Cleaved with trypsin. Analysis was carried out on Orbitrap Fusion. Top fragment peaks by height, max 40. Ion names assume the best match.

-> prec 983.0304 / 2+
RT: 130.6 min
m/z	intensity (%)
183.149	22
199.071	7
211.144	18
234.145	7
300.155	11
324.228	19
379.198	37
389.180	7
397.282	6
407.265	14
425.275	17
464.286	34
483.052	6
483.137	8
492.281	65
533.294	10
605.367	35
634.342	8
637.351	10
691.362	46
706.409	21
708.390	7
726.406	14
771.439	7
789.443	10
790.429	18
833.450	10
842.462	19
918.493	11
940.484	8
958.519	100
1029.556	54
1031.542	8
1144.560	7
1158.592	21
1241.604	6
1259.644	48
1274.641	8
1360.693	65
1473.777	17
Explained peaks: 183.149 [PL-CO internal]; 211.144 [PL internal]; 234.145 [y2]; 300.155 [GIE internal]; 324.228 [PLL internal]; 379.198 [b4]; 425.275 [PLLT internal]; 464.286 [a5]; 492.281 [b5]; 533.294 [y5]; 605.367 [b6]; 634.342 [y6]; 691.362 [y7]; 706.409 [b7]; 789.443 [b8-H2O]; 790.429 [y8]; 833.450 [y17-H2O++]; 842.462 [y17++]; 918.493 [b9-H2O]; 958.519 [y10]; 1029.556 [y11]; 1158.592 [y12]; 1259.644 [y13]; 1360.693 [y14]; 1473.777 [y15]
Best match: (pyro)-QAVPLLTTEAPAVGTGIESK, very strong, 99%
Mods: cyclisation to pyroglutamate on the N-terminus | Elemental formula: C87H145N21O30 | Theoretical neutral mass: 1964.0466 Da | Share of listed intensity explained: 85% | Backbone bonds with an ion: 13 of 19 | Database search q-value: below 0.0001 | Protein: DNA-directed RNA polymerase subunit beta (rpoB, A0ABV1DAL2) | Protein positions: 675-694 | Species: Enterocloster hominis | Measured neutral mass: 1964.046 Da | Order taken from the database: Q1-V3, P11-A12, G16-E18, S19-K20